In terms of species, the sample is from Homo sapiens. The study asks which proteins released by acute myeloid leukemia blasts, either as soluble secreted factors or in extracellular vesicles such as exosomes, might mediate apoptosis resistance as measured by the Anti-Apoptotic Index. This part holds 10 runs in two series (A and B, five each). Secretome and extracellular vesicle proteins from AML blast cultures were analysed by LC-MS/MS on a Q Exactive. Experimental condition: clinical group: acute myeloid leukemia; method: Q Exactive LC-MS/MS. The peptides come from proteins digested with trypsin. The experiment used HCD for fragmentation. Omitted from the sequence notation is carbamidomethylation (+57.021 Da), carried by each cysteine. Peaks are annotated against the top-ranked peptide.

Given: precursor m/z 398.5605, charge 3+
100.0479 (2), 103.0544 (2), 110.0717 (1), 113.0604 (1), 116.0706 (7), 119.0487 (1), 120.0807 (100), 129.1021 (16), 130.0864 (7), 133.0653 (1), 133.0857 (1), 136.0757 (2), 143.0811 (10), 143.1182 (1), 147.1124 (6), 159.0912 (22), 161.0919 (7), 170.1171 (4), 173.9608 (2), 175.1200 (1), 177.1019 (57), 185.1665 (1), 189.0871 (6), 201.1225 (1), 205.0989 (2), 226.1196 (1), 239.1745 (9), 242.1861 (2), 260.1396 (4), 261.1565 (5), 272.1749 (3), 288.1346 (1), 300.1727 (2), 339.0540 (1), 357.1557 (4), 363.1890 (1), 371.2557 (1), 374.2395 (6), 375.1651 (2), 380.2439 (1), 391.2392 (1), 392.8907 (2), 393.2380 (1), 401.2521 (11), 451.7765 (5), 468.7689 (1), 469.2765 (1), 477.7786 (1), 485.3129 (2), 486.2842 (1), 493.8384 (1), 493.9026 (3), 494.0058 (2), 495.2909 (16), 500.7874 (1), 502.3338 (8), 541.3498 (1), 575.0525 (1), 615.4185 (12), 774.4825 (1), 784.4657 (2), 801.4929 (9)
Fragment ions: 147.1124: y1 +K | 261.1565: y2 +N | 374.2395: y3 +L | 502.3338: y4 +K | 615.4185: y5 +L | 801.4929: y6 +W | 401.2521: y6(2+) | 451.7765: y7(2+) +T | 495.2909: y8(2+) +S | 205.0989: b2 +GF | 129.1021: y1-18 | 130.0864: y1-17 | 485.3129: y4-17 | 784.4657: y6-17 | 486.2842: y8-18(2+) | 375.1651: b4-18 | 177.1019: a2 | 161.0919: int(ST-28) | 189.0871: int(ST) | 242.1861: int(LK) | 260.1396: int(TW-28) | 272.1749: int(WL-28) | 288.1346: int(TW) | 300.1727: int(WL) | 541.3498: int(WLKL) | 120.0807: imm F | 159.0912: imm W
Ranked matches:
1) GFSTWLKLNK: high
Modified residues: none
Theoretical neutral mass: 1192.6604 Da
Precursor error: -0.6 ppm
Intensity explained: 81%
Bonds covered: 8 of 9
Protein match: Moesin (MSN, P26038)
Position in protein: 54-63
Observed mass: 1192.660 Da
Order not fixed by the main ion series: G1-F2